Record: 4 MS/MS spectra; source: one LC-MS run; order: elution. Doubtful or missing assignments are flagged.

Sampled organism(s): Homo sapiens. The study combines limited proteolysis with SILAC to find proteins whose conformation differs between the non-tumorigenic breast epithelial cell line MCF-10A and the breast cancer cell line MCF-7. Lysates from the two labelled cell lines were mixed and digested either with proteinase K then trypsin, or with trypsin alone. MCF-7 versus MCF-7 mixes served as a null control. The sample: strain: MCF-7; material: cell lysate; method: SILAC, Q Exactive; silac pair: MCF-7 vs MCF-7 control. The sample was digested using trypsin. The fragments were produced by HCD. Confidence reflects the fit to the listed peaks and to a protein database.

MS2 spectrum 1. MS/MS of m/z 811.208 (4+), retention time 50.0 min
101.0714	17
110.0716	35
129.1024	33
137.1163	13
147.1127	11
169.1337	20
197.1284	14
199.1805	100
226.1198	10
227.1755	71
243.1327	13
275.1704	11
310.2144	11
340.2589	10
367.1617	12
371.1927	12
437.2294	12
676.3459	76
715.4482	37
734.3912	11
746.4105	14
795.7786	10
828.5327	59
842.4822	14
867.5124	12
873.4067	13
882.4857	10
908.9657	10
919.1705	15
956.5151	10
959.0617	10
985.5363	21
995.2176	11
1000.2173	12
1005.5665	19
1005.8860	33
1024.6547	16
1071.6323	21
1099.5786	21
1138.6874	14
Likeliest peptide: LILEQMQKDPQALSEHLKNPVIAQKIQK isolated at M+1
Match confidence: moderate
Close rivals: LILEQ(+0.98)MQKDPQALSEHLKNPVIAQKIQK (very weak); LILEQMQ(+0.98)KDPQALSEHLKNPVIAQKIQK (very weak); LILEQMQKDPQ(+0.98)ALSEHLKNPVIAQKIQK (very weak)
Assignments, taking the likeliest candidate: 147.11 is y1+, 275.17 is y2+, 715.45 is y6+, 828.53 is y7+, 1024.65 is y9+, 1138.69 is y10+, 959.06 is y17++, 1071.63 is y19++, 795.78 is y21+++, 1005.57 is y26+++, 227.18 is b2+, 340.26 is b3+, 1099.58 is b9+, 129.10 is y1-H2O+, 746.41 is b13-NH3++, 199.18 is a2+, 169.13 is PV-CO internal, 197.13 is PV internal, 226.12 is PQ internal, 243.13 is LE internal, 310.21 is PVI internal, 371.19 is LEQ internal, 101.07 is Q immonium, 110.07 is H immonium

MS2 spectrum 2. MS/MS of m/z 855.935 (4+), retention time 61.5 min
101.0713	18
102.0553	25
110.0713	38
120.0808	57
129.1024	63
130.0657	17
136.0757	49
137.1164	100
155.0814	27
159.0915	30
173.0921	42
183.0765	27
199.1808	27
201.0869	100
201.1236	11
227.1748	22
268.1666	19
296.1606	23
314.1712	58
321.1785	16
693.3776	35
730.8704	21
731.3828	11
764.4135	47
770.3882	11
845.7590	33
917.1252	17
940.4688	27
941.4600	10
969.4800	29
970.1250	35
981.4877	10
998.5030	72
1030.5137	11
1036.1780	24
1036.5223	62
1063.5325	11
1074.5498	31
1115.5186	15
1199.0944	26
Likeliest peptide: EALLSSAVDHGSDEVKFRQDLMNIAGTTLSSK isolated at M+1
Match confidence: strong
Close rivals: none
Matched intensity: 56%
Residues the ladder does not order: E1-A2, L4-S5, A7-H10, G11-I24, G26-L29, S30-K32
Assignments: 321.18 is y3+, 693.38 is y7+, 764.41 is y8+, 1199.09 is y22++, 940.47 is y26+++, 969.48 is y27+++, 1036.18 is y29+++, 201.09 is b2+, 314.17 is b3+, 129.10 is y1-H2O+, 730.87 is y14-H2O++, 183.08 is b2-H2O+, 296.16 is b3-H2O+, 102.06 is a1+, 173.09 is a2+, 199.18 is LL-CO internal, 201.12 is LS internal, 227.17 is LL internal, 101.07 is Q immonium, 110.07 is H immonium, 120.08 is F immonium

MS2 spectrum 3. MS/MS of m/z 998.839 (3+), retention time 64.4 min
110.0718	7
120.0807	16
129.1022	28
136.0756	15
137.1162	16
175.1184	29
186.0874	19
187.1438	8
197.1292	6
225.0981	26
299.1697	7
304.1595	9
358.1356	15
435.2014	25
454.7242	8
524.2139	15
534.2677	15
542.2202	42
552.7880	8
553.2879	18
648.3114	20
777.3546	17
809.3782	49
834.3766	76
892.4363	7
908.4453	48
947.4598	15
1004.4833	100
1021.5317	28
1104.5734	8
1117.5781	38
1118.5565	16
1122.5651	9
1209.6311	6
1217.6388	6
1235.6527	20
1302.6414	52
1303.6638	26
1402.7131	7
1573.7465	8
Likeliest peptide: SHSTEPGLVLTLGQGDVGQLGLGENVMER isolated at M+1
Match confidence: strong
Close rivals: none
Matched intensity: 84%
Residues the ladder does not order: S1-H2, S3-E5, P6-L8, G13-Q14, G15-V17, G18-Q19
Assignments: 175.12 is y1+, 304.16 is y2+, 435.20 is y3+, 534.27 is y4+, 648.31 is y5+, 777.35 is y6+, 834.38 is y7+, 947.46 is y8+, 1004.48 is y9+, 1117.58 is y10+, 1302.64 is y12+, 1573.75 is y15+, 225.10 is b2+, 542.22 is b5+, 809.38 is b8+, 908.45 is b9+, 454.72 is b9++, 1021.53 is b10+, 1122.57 is b11+, 1235.65 is b12+, 524.21 is b5-H2O+, 1104.57 is b11-H2O+, 552.79 is b11-H2O++, 1217.64 is b12-H2O+, 1402.71 is b14-H2O+, 186.09 is GQ internal, 299.17 is LGQ internal, 358.14 is GQGD internal, 110.07 is H immonium, 553.29 is b11-H2O++ 13C

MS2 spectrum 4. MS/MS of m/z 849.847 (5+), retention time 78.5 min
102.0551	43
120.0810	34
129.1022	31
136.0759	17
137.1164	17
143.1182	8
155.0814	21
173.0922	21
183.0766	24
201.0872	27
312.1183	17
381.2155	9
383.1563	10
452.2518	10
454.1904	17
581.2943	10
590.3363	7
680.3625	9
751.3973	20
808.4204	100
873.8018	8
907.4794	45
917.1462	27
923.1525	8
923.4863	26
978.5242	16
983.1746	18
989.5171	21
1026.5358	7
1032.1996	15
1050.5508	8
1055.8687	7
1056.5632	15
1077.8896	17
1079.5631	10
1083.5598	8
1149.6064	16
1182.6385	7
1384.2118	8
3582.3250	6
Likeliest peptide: EAEAAIYHLQLFEELRRLAPITSDPTEATAVGAVEASFK isolated at M+1
Match confidence: strong
Close rivals: none
Matched intensity: 74%
Residues the ladder does not order: E1-A2, E3-D24, P25-E27, S37-K39
Assignments: 381.22 is y3+, 452.25 is y4+, 581.29 is y5+, 680.36 is y6+, 751.40 is y7+, 808.42 is y8+, 907.48 is y9+, 978.52 is y10+, 1079.56 is y11+, 201.09 is b2+, 1384.21 is b24++, 923.15 is b24+++, 1032.20 is b27+++, 1055.87 is b28+++, 129.10 is y1-H2O+, 183.08 is b2-H2O+, 312.12 is b3-H2O+, 383.16 is b4-H2O+, 454.19 is b5-H2O+, 1026.54 is b17-H2O++, 1083.56 is b18-NH3++, 102.06 is a1+, 173.09 is a2+, 120.08 is F immonium, 136.08 is Y immonium, 923.49 is b24+++ 13C